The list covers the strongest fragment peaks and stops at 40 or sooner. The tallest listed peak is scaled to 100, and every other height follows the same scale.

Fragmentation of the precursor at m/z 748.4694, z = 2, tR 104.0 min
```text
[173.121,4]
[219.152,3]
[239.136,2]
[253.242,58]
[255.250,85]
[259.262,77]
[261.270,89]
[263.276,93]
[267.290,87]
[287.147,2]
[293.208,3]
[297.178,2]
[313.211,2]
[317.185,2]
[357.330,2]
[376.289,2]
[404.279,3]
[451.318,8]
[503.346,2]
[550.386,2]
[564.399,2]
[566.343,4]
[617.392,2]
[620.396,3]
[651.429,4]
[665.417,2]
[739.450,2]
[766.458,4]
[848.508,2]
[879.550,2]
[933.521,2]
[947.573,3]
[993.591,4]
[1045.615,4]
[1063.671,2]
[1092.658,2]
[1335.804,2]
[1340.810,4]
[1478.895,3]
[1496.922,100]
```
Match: (+304.21)-VVNLTVDK(+304.21) (prob. 90%)
Mods: a TMTpro tag on the N-terminus and a TMTpro tag on K8
Molecular formula: C55[13C]14H120N12[15N]4O19
Calculated mass: 1494.9267 Da
Intensity explained: 6%
Bonds covered: 7 of 7
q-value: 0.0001
Order not fixed by the main ion series: none
Fragment ions:
m/z 451.318: y1
m/z 566.343: y2
m/z 665.417: y3
m/z 766.458: y4
m/z 879.550: y5
m/z 993.591: y6
m/z 1092.658: y7
m/z 404.279: b1
m/z 503.346: b2
m/z 617.392: b3
m/z 1045.615: b7
m/z 376.289: a1

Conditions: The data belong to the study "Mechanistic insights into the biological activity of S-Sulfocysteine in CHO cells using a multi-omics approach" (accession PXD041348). The specimen is from Cricetulus griseus. Recorded for this sample: run type: fraction series; strain: CHO-K1 GS; material: cells; extract: tryptic peptides, high pH reversed-phase fraction; fraction: fraction 3. Cleavage enzyme: trypsin. Instrument | timsTOF Pro.